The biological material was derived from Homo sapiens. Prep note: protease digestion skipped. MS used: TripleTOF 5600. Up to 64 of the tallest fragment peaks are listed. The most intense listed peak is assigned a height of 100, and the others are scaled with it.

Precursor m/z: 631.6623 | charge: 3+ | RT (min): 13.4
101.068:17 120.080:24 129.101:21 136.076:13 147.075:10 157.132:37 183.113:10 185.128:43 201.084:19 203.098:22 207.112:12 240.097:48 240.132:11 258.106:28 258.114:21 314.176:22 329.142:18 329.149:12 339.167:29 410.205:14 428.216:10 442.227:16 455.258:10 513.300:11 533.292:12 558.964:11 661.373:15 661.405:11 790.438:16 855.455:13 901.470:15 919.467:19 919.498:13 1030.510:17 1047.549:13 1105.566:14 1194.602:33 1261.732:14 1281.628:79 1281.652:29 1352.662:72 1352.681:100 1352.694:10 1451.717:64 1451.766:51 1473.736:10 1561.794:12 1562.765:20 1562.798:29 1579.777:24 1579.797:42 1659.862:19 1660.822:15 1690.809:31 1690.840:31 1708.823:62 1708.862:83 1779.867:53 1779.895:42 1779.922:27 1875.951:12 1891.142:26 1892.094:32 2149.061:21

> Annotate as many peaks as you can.
533.292 (y5), 661.373 (y6 +K), 790.438 (y7 +E), 919.467 (y8 +E), 1047.549 (y9 +Q), 1194.602 (y10 +F), 1281.628 (y11 +S), 1352.662 (y12 +A), 1451.717 (y13 +V), 1579.797 (y14 +Q), 1708.823 (y15 +E), 1779.867 (y16 +A), 185.128 (b2 +IA), 314.176 (b3 +E), 442.227 (b4 +Q), 901.470 (y8-H2O), 1030.510 (y9-NH3), 1561.794 (y14-H2O), 1562.765 (y14-NH3), 1690.840 (y15-H2O), 157.132 (a2), 201.084 (int AE), 240.097 (int EQ-H2O), 258.106 (int EQ), 329.142 (int AEQ), 428.216 (int AEQV), 101.068 (Q immonium), 120.080 (F immonium)

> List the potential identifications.
IAEQVASFQEEKSKLDA (99%)

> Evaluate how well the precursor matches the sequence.
The calculated m/z equals 631.6582; accordingly, the error equals +6.5 ppm.